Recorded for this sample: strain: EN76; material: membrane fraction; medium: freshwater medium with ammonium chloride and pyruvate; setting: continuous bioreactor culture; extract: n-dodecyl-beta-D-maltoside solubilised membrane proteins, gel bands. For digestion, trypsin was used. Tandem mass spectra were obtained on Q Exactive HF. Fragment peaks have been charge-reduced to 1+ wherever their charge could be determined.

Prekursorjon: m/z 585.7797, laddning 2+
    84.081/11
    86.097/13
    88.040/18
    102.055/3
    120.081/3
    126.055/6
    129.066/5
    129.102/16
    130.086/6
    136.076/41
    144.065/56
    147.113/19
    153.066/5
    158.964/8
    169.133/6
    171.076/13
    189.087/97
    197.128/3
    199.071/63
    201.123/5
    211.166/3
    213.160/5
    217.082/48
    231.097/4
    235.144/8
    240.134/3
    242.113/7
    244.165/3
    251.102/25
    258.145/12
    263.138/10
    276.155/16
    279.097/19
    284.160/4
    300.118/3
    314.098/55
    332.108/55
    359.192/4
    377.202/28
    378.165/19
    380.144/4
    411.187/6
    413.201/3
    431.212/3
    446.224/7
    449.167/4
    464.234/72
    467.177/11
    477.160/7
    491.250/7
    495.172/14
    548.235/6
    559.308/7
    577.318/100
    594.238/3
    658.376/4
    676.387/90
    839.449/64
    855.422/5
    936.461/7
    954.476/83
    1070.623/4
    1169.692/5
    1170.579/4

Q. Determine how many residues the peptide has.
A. Residues: 10.

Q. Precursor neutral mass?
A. 1169.545 Da, found by subtracting 1.00728 from the m/z and multiplying the difference by 2.

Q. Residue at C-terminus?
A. Lysine (K).

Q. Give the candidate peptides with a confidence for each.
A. {"DTDYVLSTEK": "99%"}

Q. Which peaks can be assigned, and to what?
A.
* 84.081 = immonium K-NH3
* 86.097 = immonium L/I
* 88.040 = a1
* 102.055 = immonium E
* 129.102 = y1-H2O
* 130.086 = y1-NH3
* 136.076 = immonium Y
* 147.113 = y1
* 189.087 = a2
* 199.071 = b2-H2O
* 201.123 = internal-LS
* 213.160 = internal-VL
* 217.082 = b2
* 231.097 = internal-TE
* 235.144 = internal-YV-CO
* 251.102 = internal-DY-CO
* 258.145 = y2-H2O
* 263.138 = internal-YV
* 276.155 = y2
* 279.097 = internal-DY
* 314.098 = b3-H2O
* 332.108 = b3
* 359.192 = y3-H2O
* 377.202 = y3
* 378.165 = internal-DYV
* 380.144 = internal-TDY
* 431.212 = internal-LSTE
* 446.224 = y4-H2O
* 464.234 = y4
* 467.177 = a4
* 477.160 = b4-H2O
* 491.250 = internal-DYVL
* 495.172 = b4
* 559.308 = y5-H2O
* 577.318 = y5
* 594.238 = b5
* 658.376 = y6-H2O
* 676.387 = y6
* 839.449 = y7
* 936.461 = y8-H2O
* 954.476 = y8

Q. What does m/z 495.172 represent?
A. m/z 495.172 is assigned as b4, that is, the first 4 residues (DTDY), charge 1+.

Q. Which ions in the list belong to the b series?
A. b2, b3, b4 and b5.